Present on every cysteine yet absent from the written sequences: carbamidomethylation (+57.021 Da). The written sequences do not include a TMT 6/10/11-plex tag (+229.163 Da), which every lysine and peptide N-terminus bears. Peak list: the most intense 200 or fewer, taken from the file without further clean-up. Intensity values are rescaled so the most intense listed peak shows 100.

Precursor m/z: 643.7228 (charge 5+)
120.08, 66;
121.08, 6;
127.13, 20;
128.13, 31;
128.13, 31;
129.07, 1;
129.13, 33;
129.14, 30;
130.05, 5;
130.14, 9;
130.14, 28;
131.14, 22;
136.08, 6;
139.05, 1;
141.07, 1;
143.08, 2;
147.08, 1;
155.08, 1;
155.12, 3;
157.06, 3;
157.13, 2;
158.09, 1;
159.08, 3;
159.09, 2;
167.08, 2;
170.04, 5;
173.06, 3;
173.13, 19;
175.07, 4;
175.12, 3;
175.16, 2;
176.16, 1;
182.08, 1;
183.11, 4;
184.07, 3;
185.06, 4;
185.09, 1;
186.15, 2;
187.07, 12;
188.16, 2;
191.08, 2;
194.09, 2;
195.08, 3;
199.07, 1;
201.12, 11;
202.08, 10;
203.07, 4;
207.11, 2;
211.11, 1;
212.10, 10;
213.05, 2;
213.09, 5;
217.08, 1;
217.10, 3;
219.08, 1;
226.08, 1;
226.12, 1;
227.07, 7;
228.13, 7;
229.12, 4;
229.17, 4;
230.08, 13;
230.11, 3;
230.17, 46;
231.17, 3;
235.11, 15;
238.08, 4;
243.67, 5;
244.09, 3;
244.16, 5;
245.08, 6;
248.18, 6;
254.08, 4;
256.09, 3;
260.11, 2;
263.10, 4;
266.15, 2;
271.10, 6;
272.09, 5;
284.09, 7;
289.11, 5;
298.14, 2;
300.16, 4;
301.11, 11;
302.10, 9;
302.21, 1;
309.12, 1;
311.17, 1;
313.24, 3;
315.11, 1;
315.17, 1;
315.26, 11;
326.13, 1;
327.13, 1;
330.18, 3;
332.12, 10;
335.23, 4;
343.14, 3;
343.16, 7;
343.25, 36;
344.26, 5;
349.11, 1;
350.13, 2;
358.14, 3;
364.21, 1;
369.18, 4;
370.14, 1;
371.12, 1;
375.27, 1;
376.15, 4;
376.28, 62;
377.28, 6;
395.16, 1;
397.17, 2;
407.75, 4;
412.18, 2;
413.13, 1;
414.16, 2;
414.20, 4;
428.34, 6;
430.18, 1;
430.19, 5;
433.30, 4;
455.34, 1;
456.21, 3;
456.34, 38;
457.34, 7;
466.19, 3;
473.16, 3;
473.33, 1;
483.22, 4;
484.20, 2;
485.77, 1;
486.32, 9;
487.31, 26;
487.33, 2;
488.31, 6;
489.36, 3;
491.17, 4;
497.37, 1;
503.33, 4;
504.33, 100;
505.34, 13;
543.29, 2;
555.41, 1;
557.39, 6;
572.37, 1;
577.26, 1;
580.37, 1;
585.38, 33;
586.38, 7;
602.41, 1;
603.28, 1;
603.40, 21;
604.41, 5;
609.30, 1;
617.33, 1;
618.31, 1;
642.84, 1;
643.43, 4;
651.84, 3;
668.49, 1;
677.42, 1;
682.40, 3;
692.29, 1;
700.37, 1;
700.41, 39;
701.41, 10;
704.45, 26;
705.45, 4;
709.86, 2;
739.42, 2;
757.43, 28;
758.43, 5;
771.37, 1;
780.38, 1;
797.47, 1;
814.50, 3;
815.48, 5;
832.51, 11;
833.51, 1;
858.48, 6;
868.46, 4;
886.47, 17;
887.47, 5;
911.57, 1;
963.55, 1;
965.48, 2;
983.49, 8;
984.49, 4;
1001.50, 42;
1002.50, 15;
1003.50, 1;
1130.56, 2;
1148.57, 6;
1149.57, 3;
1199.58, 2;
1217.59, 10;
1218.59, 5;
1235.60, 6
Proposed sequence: LLEDGEDFSLNDALDSSNSMQTVQK
Reliability: 99%
Alternatives: nothing close
Mods: only the fixed ones | Elemental formula: C130[13C]8H222N32[15N]2O51S | Mass error: +0.7 ppm | Backbone bonds with an ion: 15 of 24 | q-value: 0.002 | Protein: Keratin, type I cytoskeletal 18 (Krt18, P05784) | Location: 376-400 | Species: Mus musculus | Neutral mass: 3213.578 Da | Order not shown by the fragments: L10-S19
Annotated peaks: 120.08 -> imm. F | 121.08 -> imm. F isotope | 127.13 -> reporter | 128.13 -> reporter | 128.13 -> reporter | 129.13 -> reporter | 129.14 -> reporter | 130.14 -> reporter | 130.14 -> reporter | 131.14 -> reporter | 147.08 -> SS-28 internal | 157.06 -> SS-18 internal | 159.08 -> GE-28 internal | 173.06 -> DG internal | 173.13 -> SL-28 internal | 175.07 -> SS internal | 183.11 -> SL-18 internal | 184.07 -> SN-18 internal | 185.06 -> DS-18 internal | 187.07 -> GE internal | 191.08 -> SM-28 internal | 201.12 -> SL internal | 202.08 -> SN internal | 203.07 -> DS internal | 207.11 -> FS-28 internal | 212.10 -> QT-18 internal | 217.08 -> ED-28 internal | 217.10 -> FS-18 internal | 219.08 -> SM internal | 227.07 -> ED-18 internal | 228.13 -> LN internal | 229.12 -> LD internal | 230.08 -> ND internal | 230.11 -> QT internal | 230.17 -> intact tag | 231.17 -> intact tag isotope | 235.11 -> FS internal | 244.16 -> y2-17^2 | 245.08 -> ED internal | 260.11 -> MQ internal | 263.10 -> DF internal | 271.10 -> SSN-18 internal | 284.09 -> EDG-18 internal | 289.11 -> SSN internal | 300.16 -> DAL internal | 301.11 -> NDA internal | 302.10 -> EDG internal | 302.21 -> y3^2 | 315.17 -> SLN internal | 315.26 -> a1 | 332.12 -> DFS-18 internal | 343.16 -> LND internal | 343.25 -> b1 | 344.26 -> b1 isotope | 350.13 -> DFS internal | 376.15 -> SSNS internal | 376.28 -> y1 | 377.28 -> y1 isotope | 407.75 -> y5-18^2 | 414.20 -> LNDA internal | 428.34 -> a2 | 430.19 -> SLND internal | 456.34 -> b2 | 457.34 -> b2 isotope | 486.32 -> y2-18 | 487.31 -> y2-17 | 487.33 -> y2-18 isotope | 488.31 -> y2-17 isotope | 504.33 -> y2 | 505.34 -> y2 isotope | 557.39 -> a3 | 585.38 -> b3 | 586.38 -> b3 isotope | 603.40 -> y3 | 604.41 -> y3 isotope | 617.33 -> y9-18^2 | 682.40 -> b4-18 | 700.41 -> b4 | 701.41 -> b4 isotope | 704.45 -> y4 | 705.45 -> y4 isotope | 739.42 -> b5-18 | 757.43 -> b5 | 758.43 -> b5 isotope | 814.50 -> y5-18 | 815.48 -> y5-17 | 832.51 -> y5 | 833.51 -> y5 isotope | 858.48 -> a6 | 868.46 -> b6-18 | 886.47 -> b6 | 887.47 -> b6 isotope | 963.55 -> y6 | 983.49 -> b7-18 | 984.49 -> b7-18 isotope | 1001.50 -> b7 | 1002.50 -> b7 isotope | 1003.50 -> b7 2nd isotope | 1130.56 -> b8-18 | 1148.57 -> b8 | 1149.57 -> b8 isotope | 1217.59 -> b9-18 | 1218.59 -> b9-18 isotope | 1235.60 -> b9

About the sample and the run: The sample was prepared from Mus musculus. Experimental condition: material: liver. The digestion used trypsin. Analysis was carried out on Q Exactive HF.